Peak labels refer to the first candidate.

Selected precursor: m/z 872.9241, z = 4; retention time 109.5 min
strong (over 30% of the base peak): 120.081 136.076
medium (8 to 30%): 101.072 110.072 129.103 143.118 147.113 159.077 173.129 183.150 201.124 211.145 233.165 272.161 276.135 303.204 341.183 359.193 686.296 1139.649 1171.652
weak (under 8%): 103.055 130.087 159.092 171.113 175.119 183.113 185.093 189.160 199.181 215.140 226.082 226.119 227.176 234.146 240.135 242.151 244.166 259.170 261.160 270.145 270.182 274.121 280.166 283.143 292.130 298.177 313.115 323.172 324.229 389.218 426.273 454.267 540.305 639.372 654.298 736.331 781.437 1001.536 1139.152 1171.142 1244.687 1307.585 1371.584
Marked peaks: 147.113 (y1) | 1371.584 (y11) | 686.296 (y11(2+)) | 341.183 (b4) | 454.267 (b5) | 130.087 (y1-17) | 1307.585 (y11-64) | 654.298 (y11-64(2+)) | 323.172 (b4-18) | 129.103 (a2) | 426.273 (a5) | 143.118 (internal-VA-28) | 171.113 (internal-VA) | 173.129 (internal-SL-28) | 183.113 (internal-SL-18) | 185.093 (internal-PS) | 199.181 (internal-LL-28) | 201.124 (internal-SL) | 226.119 (internal-PQ) | 227.176 (internal-LL) | 233.165 (internal-FL-28) | 261.160 (internal-FL) | 270.182 (internal-LVG) | 274.121 (internal-GFS-18) | 276.135 (internal-QF) | 280.166 (internal-PSL-18) | 292.130 (internal-GFS) | 298.177 (internal-PSL) | 389.218 (internal-GAFL) | 540.305 (internal-PSLLE) | 639.372 (internal-PSLLEV) | 101.072 (immonium Q) | 110.072 (immonium H) | 120.081 (immonium F) | 136.076 (immonium Y)
Likeliest peptide: GVPSLLEVAGFSYFYGAFLVGPQFSM[+15.9949]NHYM[+15.9949]K
How sure: weak
Neutral mass: 3487.667 Da

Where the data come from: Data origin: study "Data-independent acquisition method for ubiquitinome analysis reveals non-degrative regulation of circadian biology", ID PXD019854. Sample source (organism): Homo sapiens. Sample details: strain: U2OS; material: cells; treatment: MG132 (proteasome inhibitor); dose: 10 µM; time: 4 h; medium: DMEM with 10% fetal bovine serum; extract: diGly (K-ε-GG) antibody enrichment; fraction: pool P1. Protein digestion was performed with trypsin. Fragmentation: HCD; instrument: Q Exactive.